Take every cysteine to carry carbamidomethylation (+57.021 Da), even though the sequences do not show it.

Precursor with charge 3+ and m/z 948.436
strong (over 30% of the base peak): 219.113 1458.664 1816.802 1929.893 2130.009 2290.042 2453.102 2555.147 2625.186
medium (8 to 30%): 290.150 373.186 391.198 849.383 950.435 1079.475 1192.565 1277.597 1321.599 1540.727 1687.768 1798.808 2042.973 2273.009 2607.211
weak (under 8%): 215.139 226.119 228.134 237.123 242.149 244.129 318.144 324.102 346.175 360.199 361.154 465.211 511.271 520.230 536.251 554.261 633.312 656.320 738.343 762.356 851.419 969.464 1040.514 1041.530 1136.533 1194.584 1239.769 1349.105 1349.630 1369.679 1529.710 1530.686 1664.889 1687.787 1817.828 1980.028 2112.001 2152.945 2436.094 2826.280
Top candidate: FAATYCSIIEGTAHEIETSELCGGAR
Confidence: 99%
Modifications: only the fixed ones | Backbone bonds with an ion: 20 of 25 | Observed mass: 2842.286 Da
Annotation:
* 2290.04 = y21
* 2453.10 = y22
* 2130.01 = y20
* 1929.89 = y18
* 2625.19 = y24
* 219.11 = b2
* 1458.66 = y13
* 1816.80 = y17
* 1079.48 = y10
* 2042.97 = y19
* 1192.57 = y11
* 1687.77 = y16
* 1321.60 = y12
* 950.44 = y9
* 290.15 = b3
* 1798.81 = y17-H2O
* 2273.01 = y21-NH3
* 391.20 = b4
* 373.19 = b4-H2O
* 849.38 = y8
* 633.31 = y6
* 2112.00 = y20-H2O
* 520.23 = y5
* 536.25 = b5-H2O
* 226.12 = internal AAT-H2O
* 762.36 = y7
* 2436.09 = y22-NH3
* 360.20 = y4
* 244.13 = internal AAT
* 554.26 = b5
* 324.10 = internal YC
* 1529.71 = y14
* 361.15 = internal CSI

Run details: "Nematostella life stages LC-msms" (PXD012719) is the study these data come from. The sample comes from Nematostella vectensis. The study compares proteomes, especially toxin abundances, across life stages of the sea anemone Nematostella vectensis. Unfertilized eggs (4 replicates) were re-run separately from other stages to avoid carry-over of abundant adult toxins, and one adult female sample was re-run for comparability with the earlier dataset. Protease for the digest: trypsin. Spectrometer: Q Exactive. The software merged each recognised isotope cluster into one peak at charge 1.